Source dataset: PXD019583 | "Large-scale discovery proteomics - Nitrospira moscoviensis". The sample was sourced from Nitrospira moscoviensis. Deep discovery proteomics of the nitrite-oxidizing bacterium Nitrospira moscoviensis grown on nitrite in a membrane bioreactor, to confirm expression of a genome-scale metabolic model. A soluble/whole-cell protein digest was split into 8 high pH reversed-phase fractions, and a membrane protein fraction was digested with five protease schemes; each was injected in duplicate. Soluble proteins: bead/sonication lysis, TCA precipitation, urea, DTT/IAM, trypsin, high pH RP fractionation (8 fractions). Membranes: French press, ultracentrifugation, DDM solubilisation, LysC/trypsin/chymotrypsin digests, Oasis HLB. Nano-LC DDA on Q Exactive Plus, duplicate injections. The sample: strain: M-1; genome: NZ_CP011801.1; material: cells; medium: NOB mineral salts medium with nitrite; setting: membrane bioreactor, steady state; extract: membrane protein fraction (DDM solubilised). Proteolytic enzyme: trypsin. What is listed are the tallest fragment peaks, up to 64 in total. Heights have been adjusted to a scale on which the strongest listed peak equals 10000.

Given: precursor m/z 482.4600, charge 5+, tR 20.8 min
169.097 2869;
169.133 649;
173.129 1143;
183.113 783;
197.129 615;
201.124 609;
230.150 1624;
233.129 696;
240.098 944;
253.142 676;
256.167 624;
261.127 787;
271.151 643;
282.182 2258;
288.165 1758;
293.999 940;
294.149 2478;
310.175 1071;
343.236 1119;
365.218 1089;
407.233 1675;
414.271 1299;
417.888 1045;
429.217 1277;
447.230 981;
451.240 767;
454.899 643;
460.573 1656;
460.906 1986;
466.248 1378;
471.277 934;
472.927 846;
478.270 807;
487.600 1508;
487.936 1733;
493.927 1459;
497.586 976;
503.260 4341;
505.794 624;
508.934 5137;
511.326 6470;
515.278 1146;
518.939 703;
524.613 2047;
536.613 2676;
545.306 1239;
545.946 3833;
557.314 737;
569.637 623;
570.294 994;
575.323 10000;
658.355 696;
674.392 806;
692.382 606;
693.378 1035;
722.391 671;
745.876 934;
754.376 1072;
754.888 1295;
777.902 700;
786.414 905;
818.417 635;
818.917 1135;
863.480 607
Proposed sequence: FRPRLRDM[Oxidation]YQQQVVPALM[Oxidation]K (firm, 99%)
Elemental formula: C106H174N32O28S2
Backbone bonds with an ion: 10 of 18
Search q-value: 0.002
Protein match: Large ribosomal subunit protein uL5 (rplE, A0A0K2G9J7)
Position in protein: 36-54
Precursor neutral mass: 2407.264 Da
Residues the ladder does not order: F1-D7, M8-Y9, M18-K19
Peak assignments: y2-CH4SO at 230.15 | y5-CH4SO^2 at 256.17 | int(PAL) at 282.18 | y5^2 at 288.17 | y2 at 294.15 | y3-CH4SO at 343.24 | y3 at 407.23 | y4-CH4SO at 414.27 | b9^3 at 417.89 | int(PALM[Oxidation]) at 429.22 | b10^3 at 460.57 | b10^3 M+1 at 460.91 | b7^2 at 471.28 | y4 at 478.27 | b11^3 at 503.26 | y5-CH4SO at 511.33 | b12^3 at 545.95 | y5 at 575.32 | y6 at 674.39 | b11-NH3^2 at 745.88 | b12^2 at 818.42 | b12^2 M+1 at 818.92